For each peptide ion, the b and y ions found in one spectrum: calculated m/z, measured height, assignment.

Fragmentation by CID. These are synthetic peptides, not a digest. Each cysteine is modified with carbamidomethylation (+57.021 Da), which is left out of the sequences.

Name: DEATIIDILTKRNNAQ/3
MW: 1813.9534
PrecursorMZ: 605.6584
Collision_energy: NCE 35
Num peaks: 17
245.077 22 b2
316.114 11 b3
365.701 3 y6++
416.225 6 y7++
417.162 9 b4
472.767 2 y8++
529.309 7 y9++
530.246 8 b5
586.823 11 y10++
643.330 35 b6
699.907 44 y12++
730.395 1 y6
742.409 7 b13++
750.431 41 y13++
758.357 2 b7
785.949 100 y14++
834.949 1 b15++

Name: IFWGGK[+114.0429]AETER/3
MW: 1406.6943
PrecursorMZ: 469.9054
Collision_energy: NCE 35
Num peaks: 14
261.160 11 b2
402.214 3 b6++
405.209 3 y3
424.217 3 y6++
437.732 1 b7++
447.239 2 b3
452.728 3 y7++
481.239 5 y8++
502.253 2 b8++
504.261 1 b4
534.252 4 y4
574.278 100 y9++
605.289 4 y5
647.812 11 y10++

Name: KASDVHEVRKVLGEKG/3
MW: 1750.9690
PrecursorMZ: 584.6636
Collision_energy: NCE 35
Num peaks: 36
200.139 2 b2
204.134 4 y2
251.137 2 b5++
287.171 1 b3
301.679 1 y6++
319.666 1 b6++
333.177 2 y3
384.188 4 b7++
390.198 4 y4
402.198 6 b4
433.722 2 b8++
443.777 5 y8++
493.311 26 y9++
501.267 3 b5
503.282 13 y5
511.773 15 b9++
557.833 15 y10++
575.820 98 b10++
602.351 2 y6
625.354 4 b11++
626.362 7 y11++
638.326 9 b6
675.896 17 y12++
681.896 7 b12++
710.407 7 b13++
730.446 2 y7
733.410 6 y13++
767.368 18 b7
774.928 25 b14++
776.926 58 y14++
812.444 100 y15++
838.976 1 b15++
866.437 2 b8
886.547 2 y8
985.615 1 y9
1022.538 2 b9

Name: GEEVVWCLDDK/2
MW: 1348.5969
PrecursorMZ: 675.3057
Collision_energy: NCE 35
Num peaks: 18
262.140 6 y2
316.114 10 b3
377.167 12 y3
415.182 22 b4
468.218 2 y7++
490.251 10 y4
514.251 43 b5
582.274 7 y9++
650.281 34 y5
700.330 21 b6
836.361 100 y6
860.361 7 b7
935.429 42 y7
973.445 14 b8
1034.498 13 y8
1088.472 8 b9
1163.540 5 y9
1203.499 3 b10